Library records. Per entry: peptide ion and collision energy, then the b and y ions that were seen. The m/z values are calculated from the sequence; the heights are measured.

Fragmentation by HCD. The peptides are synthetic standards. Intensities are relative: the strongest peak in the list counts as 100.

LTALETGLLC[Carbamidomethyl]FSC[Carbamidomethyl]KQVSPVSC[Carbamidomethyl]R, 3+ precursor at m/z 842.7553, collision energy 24
175.119 7 y1
215.139 35 b2
286.176 29 b3
309.655 4 y5++
399.260 15 b4
422.182 5 y3
521.250 4 y4
528.303 12 b5
530.782 4 y9++
610.797 6 y10++
618.303 25 y5
629.350 7 b6
654.313 6 y11++
686.372 6 b7
705.335 51 y6
727.848 6 y12++
804.403 19 y7
807.863 27 y13++
861.931 9 b15++
864.405 33 y14++
911.466 9 b16++
920.947 14 y15++
932.462 9 y8
949.458 69 y16++
999.982 100 y17++
1064.503 94 y18++
1121.045 41 y19++
1156.563 51 y20++
1207.087 12 y21++
1220.587 6 y10

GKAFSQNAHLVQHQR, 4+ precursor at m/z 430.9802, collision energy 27
175.119 4 y1
186.124 32 b2
220.622 5 y3++
257.161 7 b3
303.178 10 y2
306.507 4 y7+++
310.164 1 b6++
330.186 3 y8+++
334.185 2 y5++
367.185 2 b7++
368.200 2 y9+++
390.727 7 y6++
404.229 3 b4
410.887 2 y10+++
439.897 19 y11+++
440.236 28 y3
459.257 25 y7++
471.233 4 b9++
473.581 2 b13+++
488.920 31 y12+++
491.261 2 b5
494.775 10 y8++
512.599 21 y13+++
527.775 4 b10++
551.797 23 y9++
568.295 10 y4
577.309 4 b11++
615.826 13 y10++
619.320 2 b6
641.339 3 b12++
659.342 100 y11++
667.363 7 y5
732.876 10 y12++
733.363 11 b7
780.448 5 y6
804.400 1 b8
917.506 2 y7

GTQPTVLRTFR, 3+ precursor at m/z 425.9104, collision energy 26
159.076 4 b2
175.119 3 y1
287.135 1 b3
290.172 1 y4++
322.187 1 y2
346.714 4 y5++
396.248 2 y6++
423.235 1 y3
446.772 4 y7++
495.298 100 y8++
551.306 7 b10++
559.327 32 y9++

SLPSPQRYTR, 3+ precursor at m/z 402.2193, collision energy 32
175.119 42 y1
201.123 16 b2
276.167 4 y2
362.198 3 y5++
410.725 47 y6++
439.230 3 y3
454.241 39 y7++
502.767 100 y8++
820.442 4 y6

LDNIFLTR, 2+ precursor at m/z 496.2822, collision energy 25
175.119 4 y1
229.118 29 b2
268.663 1 y4++
276.167 11 y2
325.205 1 y5++
343.161 40 b3
382.227 3 y6++
389.251 23 y3
439.740 1 y7++
456.245 9 b4
536.319 100 y4
603.314 2 b5
649.403 17 y5
716.398 1 b6
763.446 40 y6
817.445 1 b7
878.473 23 y7

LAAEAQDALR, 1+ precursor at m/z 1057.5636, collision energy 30
175.119 48 y1
185.128 5 b2
256.166 4 b3
288.203 6 y2
359.240 100 y3
385.208 8 b4
456.245 9 b5
474.267 10 y4
584.304 6 b6
602.326 3 y5
673.363 50 y6
699.331 12 b7
770.368 10 b8
802.405 2 y7
873.442 5 y8
883.452 7 b9
944.480 2 y9

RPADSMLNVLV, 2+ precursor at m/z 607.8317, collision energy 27
118.086 4 y1
231.170 29 y2
386.195 11 b7++
443.216 60 b8++
492.750 42 b9++
549.292 5 b10++
658.298 18 b6
771.382 18 b7
885.425 93 b8
984.493 100 b9
1097.577 10 b10

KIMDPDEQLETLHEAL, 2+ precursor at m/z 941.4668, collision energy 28
132.102 6 y1
242.186 14 b2
373.227 10 b3
469.241 36 y4
488.254 84 b4
582.325 8 y5
683.372 11 y6
700.333 12 b6
775.880 50 b13++
812.415 15 y7
829.376 9 b7
840.401 86 b14++
875.919 100 b15++
1394.680 26 y12
1413.693 17 b12

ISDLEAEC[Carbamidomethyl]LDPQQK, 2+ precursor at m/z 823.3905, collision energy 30
147.113 15 y1
201.123 21 b2
275.171 8 y2
316.150 55 b3
500.283 100 y4
509.237 4 y8++
558.277 8 b5
615.310 22 y5
629.314 10 b6
728.394 14 y6
758.357 6 b7
888.424 28 y7
1017.467 26 y8
1088.504 47 y9
1217.547 27 y10
1445.658 8 y12
1532.690 8 y13

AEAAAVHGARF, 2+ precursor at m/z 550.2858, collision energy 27
166.086 5 y1
201.087 33 b2
272.124 33 b3
294.156 8 y5++
322.187 2 y2
343.161 20 b4
343.690 6 y6++
354.177 1 b8++
379.209 14 y7++
393.224 2 y3
414.198 24 b5
414.727 24 y8++
450.246 100 y4
467.746 10 b10++
513.267 11 b6
514.767 14 y10++
587.305 77 y5
650.326 12 b7
686.373 42 y6
707.347 3 b8
757.410 40 y7
778.384 1 b9
828.448 21 y8
899.485 32 y9
1028.527 1 y10

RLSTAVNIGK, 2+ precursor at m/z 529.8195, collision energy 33
147.113 18 y1
204.134 55 y2
265.158 1 b5++
270.192 1 b2
314.692 5 b6++
317.218 15 y3
357.224 1 b3
371.714 4 b7++
428.256 2 b8++
431.261 8 y4
456.767 1 b9++
458.272 3 b4
529.309 33 b5
530.330 100 y5
628.378 36 b6
702.414 1 y7
742.421 77 b7
789.446 1 y8
855.505 17 b8
902.531 1 y9
912.526 16 b9

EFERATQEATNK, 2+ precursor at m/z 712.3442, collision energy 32
147.113 45 y1
261.156 91 y2
277.118 8 b2
362.203 55 y3
431.706 3 b7++
433.241 41 y4
496.228 23 b8++
509.767 15 y9++
531.746 8 b9++
562.262 25 b4
574.289 6 y10++
582.270 13 b10++
633.299 11 b5
639.291 4 b11++
647.823 21 y11++
690.342 18 y6
734.347 19 b6
791.389 10 y7
862.405 49 b7
991.448 100 b8
1018.528 5 y9
1062.485 82 b9
1147.570 5 y10
1163.533 69 b10
1277.576 43 b11

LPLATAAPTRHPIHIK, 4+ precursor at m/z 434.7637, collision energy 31
147.113 79 y1
199.132 5 y3++
211.144 90 b2
260.197 45 y2
304.200 31 y5++
324.228 7 b3
366.889 25 y9+++
397.256 49 y3
501.304 9 y8++
510.340 12 y4
549.830 100 y9++
585.349 41 y10++
607.393 17 y5
620.867 45 y11++
671.391 54 y12++
706.910 63 y13++
763.452 14 y14++

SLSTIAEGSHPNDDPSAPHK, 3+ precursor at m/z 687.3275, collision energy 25
147.113 3 y1
201.123 35 b2
288.155 7 b3
381.224 7 y3
389.203 3 b4
539.252 3 y10++
607.781 4 y11++
636.346 23 y6
651.297 7 y12++
679.808 20 y13++
744.329 26 y14++
751.373 6 y7
779.848 100 y15++
836.390 38 y16++
886.914 26 y17++
930.430 94 y18++
1077.496 7 y10